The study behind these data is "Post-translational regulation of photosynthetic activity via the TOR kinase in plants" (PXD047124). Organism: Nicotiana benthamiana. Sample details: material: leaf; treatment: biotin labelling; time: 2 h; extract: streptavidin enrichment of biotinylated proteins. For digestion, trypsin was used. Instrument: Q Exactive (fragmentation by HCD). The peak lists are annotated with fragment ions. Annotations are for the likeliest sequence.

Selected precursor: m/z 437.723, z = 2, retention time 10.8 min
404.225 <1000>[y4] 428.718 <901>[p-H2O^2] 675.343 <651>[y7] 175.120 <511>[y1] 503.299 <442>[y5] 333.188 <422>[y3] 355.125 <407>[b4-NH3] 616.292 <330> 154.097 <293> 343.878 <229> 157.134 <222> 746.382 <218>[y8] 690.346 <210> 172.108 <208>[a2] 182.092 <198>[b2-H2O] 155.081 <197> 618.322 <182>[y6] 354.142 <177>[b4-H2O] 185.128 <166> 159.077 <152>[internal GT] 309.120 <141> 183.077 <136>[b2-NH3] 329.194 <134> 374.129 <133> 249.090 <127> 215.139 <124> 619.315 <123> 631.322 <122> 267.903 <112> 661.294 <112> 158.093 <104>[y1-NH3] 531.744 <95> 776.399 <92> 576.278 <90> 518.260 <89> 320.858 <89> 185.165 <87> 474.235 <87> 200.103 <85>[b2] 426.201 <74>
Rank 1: QAGDVAGTR [very strong, 99%]
Intensity explained: 62% | Neutral mass: 873.431 Da | Order taken from the database: G7-T8